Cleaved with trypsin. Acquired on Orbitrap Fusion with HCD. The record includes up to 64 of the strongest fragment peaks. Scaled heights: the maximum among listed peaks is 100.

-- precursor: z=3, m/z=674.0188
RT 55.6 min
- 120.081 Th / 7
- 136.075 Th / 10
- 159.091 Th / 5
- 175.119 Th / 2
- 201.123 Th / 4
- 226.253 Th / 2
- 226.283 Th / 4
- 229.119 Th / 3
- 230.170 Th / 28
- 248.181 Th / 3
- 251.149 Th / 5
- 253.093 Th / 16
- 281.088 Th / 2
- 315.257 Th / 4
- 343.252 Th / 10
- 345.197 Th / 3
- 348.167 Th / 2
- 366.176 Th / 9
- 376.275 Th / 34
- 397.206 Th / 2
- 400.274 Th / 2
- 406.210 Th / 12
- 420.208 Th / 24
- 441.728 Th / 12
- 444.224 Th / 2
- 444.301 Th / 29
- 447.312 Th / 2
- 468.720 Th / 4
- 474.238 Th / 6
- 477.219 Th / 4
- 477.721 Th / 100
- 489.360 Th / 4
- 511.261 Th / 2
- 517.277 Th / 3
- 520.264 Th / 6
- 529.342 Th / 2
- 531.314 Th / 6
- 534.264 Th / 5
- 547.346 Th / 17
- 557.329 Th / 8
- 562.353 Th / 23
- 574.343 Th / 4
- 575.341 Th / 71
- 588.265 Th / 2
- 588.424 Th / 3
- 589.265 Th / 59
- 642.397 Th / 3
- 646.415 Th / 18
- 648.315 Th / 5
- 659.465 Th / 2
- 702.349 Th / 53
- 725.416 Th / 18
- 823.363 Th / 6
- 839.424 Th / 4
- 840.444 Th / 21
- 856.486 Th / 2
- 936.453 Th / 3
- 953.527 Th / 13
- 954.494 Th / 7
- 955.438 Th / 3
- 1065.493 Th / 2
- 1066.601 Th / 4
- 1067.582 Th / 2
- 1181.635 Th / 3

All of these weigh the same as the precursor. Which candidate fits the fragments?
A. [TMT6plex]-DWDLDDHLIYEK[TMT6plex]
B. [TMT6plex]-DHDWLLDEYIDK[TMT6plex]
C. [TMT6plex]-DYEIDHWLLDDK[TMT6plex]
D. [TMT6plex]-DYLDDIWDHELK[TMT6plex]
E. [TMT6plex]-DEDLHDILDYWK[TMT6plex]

The answer is [TMT6plex]-DEDLHDILDYWK[TMT6plex], option E.

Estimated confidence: 99%
Matched peaks:
* 477.721 = b6++
* 589.265 = b3
* 702.349 = b4
* 376.275 = y1
* 230.170 = intact tag
* 420.208 = b5++
* 562.353 = y2
* 840.444 = y4
* 725.416 = y3
* 253.093 = HD internal
* 953.527 = y5
* 136.075 = immonium Y
* 366.176 = DLH internal
* 474.238 = b2
* 648.315 = b9++
* 534.264 = b7++
* 159.091 = immonium W
* 251.149 = LH internal
* 468.720 = b6-H2O++
* 201.123 = DL-CO internal
* 1066.601 = y6
* 1181.635 = y7
* 345.197 = b1
* 229.119 = DL internal